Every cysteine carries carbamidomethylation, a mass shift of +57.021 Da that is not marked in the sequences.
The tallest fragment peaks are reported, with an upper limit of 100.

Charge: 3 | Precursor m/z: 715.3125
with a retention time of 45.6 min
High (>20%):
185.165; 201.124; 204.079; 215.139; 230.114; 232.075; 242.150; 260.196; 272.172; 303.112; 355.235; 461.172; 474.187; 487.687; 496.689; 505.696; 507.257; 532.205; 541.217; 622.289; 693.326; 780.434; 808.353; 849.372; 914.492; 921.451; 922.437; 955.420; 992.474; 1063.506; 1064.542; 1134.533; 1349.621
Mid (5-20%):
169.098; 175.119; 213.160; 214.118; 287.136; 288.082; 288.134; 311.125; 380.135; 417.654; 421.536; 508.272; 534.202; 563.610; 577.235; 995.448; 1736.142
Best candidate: CAASGSSSSGSAAAALDADCSLK
Match probability: 0.99
PTMs: only the fixed ones
Chemical formula: C82H138N26O37S2
Calculated monoisotopic mass: 2142.9158 Da
Precursor error: -0.0 ppm
Bonds covered: 14 of 22
From protein: Lysophosphatidylserine lipase ABHD12 (Abhd12, Q99LR1)
Protein's organism: Mus musculus
Observed mass: 2142.916 Da
Residues the ladder does not order: C1-A2, S4-G5, G10-A12, C20-S21, L22-K23
Peak identities:
- 260.196: y2
- 507.257: y4
- 622.289: y5
- 693.326: y6
- 808.353: y7
- 921.451: y8
- 992.474: y9
- 1063.506: y10
- 1134.533: y11
- 1349.621: y14
- 849.372: y18(2+)
- 232.075: b2
- 303.112: b3
- 534.202: b6
- 204.079: a2
- 201.124: int. SL
- 214.118: int. AAA
- 230.114: int. AAS
- 287.136: int. AASG

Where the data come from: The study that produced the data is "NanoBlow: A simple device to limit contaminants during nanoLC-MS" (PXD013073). Species: Mus musculus. Proteins were subjected to digestion with trypsin. Run on Q Exactive, fragmented with HCD.